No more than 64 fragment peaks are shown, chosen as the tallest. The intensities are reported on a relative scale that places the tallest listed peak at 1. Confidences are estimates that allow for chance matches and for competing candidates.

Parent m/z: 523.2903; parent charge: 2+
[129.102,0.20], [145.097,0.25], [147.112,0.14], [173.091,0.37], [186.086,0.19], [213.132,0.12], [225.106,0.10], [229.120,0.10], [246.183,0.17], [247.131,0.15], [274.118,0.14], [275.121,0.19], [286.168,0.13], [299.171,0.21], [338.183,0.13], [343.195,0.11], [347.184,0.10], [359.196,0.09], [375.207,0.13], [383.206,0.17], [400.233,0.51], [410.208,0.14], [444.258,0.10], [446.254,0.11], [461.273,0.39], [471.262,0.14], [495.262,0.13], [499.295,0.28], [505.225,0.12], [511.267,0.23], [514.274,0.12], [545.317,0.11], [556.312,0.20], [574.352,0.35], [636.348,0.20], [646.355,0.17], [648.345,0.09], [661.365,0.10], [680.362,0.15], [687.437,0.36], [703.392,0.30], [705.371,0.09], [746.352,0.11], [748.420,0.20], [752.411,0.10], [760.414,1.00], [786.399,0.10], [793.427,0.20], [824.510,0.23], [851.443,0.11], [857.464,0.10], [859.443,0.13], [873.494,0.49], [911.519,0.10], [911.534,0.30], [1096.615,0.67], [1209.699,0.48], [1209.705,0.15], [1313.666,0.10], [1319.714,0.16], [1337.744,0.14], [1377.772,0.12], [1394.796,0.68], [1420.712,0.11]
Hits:
* TALGGFVPQR	99%
Modified residues: none
Chemical formula: C47H76N14O13
Precursor mass error: -5.3 ppm
Measured neutral mass: 1044.566 Da
Order taken from the database: T1-A2, G5-F6, P8-R10
Peak annotations: 145.097 [a2+], 173.091 [b2+], 299.171 [int(ALGG)], 343.195 [b4+], 383.206 [y3-NH3+], 400.233 [y3+], 499.295 [y4+], 646.355 [b7+], 703.392 [y6+], 760.414 [y7+], 873.494 [y8+]

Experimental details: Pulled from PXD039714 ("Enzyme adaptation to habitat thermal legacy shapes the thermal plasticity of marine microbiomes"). The digest was prepared with trypsin. Data were collected on TripleTOF 5600.